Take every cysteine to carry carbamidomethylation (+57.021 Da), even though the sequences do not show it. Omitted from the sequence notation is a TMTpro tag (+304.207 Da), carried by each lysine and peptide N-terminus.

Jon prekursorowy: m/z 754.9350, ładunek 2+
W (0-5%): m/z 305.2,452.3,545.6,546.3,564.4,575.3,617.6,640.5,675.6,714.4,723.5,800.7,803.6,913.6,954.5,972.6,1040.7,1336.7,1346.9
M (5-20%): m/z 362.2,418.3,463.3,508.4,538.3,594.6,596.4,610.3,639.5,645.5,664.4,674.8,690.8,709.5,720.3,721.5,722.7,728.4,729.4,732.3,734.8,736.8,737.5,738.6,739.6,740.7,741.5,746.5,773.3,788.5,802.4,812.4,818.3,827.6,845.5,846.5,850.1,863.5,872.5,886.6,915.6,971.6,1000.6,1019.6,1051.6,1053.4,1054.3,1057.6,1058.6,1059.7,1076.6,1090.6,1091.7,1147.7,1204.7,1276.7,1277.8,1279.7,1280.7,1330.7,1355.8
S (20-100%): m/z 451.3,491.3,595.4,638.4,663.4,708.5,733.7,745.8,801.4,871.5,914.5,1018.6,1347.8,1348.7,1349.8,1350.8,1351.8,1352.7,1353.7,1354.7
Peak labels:
451.3 y1 +K
538.3 y2 +S
595.4 y3 +G
708.5 y4 +I
871.5 y5 +Y
1018.6 y6 +F
1147.7 y7 +E
362.2 b1 +G
491.3 b2 +E
638.4 b3 +F
801.4 b4 +Y
914.5 b5 +I
971.6 b6 +G
1058.6 b7 +S
1000.6 y6-H2O
463.3 a2
610.3 a3
745.8 p-H2O^2
452.3 y1+i
596.4 y3+i
639.5 b3+i
709.5 y4+i
802.4 b4+i
872.5 y5+i
915.6 b5+i
972.6 b6+i
1019.6 y6+i
1059.7 b7+i
Leading candidate: GEFYIGSK (confident, 99%)
Mods: only the fixed ones; Monoisotopic mass: 1507.8532 Da; Intensity explained: 39%; Backbone bonds with an ion: 7 of 7; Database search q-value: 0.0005; Source protein: Ceruloplasmin (CP, P00450); Residues: 771-778; Precursor neutral mass: 1507.855 Da; Residues the ladder does not order: none

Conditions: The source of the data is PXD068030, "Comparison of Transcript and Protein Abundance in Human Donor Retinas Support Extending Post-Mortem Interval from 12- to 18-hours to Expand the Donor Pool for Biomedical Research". The sample was sourced from Homo sapiens. The sample: material: retina (macular punch inferior to fovea); mixed in multiplex: post-mortem interval 12 h and 18 h, 7 donors; fraction: high pH fraction 30% acetonitrile. The protease here was trypsin. Acquired on Orbitrap Eclipse with CID. Fragment tolerance: 0.5 m/z.